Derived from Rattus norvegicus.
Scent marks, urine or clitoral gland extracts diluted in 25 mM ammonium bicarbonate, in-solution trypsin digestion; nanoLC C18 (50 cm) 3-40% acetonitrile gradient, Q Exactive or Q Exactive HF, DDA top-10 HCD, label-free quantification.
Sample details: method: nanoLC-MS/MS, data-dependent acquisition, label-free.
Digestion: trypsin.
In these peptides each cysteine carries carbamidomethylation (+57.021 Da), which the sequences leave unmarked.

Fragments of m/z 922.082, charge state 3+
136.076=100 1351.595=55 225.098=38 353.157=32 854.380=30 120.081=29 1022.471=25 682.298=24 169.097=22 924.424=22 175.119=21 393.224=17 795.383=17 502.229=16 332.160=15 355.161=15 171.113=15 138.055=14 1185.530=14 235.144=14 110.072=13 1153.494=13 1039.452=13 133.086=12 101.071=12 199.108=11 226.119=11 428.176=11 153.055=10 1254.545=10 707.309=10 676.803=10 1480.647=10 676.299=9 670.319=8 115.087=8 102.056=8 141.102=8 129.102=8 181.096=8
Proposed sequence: SHQPQEFPAYVEPTNDEICEAFR
P(correct): 99%
Monoisotopic mass: 2763.2235 Da | Share of listed intensity explained: 91% | Cleavages seen: 16 of 22 | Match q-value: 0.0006 | Taxon: Rattus norvegicus | Observed mass: 2763.224 Da | Specificity: one end was not made by the enzyme | Order not shown by the fragments: S1-H2, P4-E6, P8-A9, C19-E20, A21-F22
Interpreted peaks: y1+ +R at 175.12, y3+ +AF at 393.22, y5+ +CE at 682.30, y6+ +I at 795.38, y7+ +E at 924.42, y8+ +D at 1039.45, y9+ +N at 1153.49, y10+ +T at 1254.55, y11+ +P at 1351.60, y11++ at 676.30, y12+ +E at 1480.65, b2+ +SH at 225.10, b3+ +Q at 353.16, b6+ +PQE at 707.31, b7+ +F at 854.38, b9+ +PA at 1022.47, b10+ +Y at 1185.53, internal-PA-CO at 141.10, internal-PA at 169.10, internal-PT-CO at 171.11, internal-PT-H2O at 181.10, internal-PT at 199.11, internal-QP at 226.12, internal-PAY at 332.16, internal-PQE at 355.16, internal-PTND at 428.18, internal-PQEF at 502.23, internal-PQEFPA at 670.32, imm. Q at 101.07, imm. E at 102.06, imm. H at 110.07, imm. F at 120.08, imm. Y at 136.08, y11++ 13C at 676.80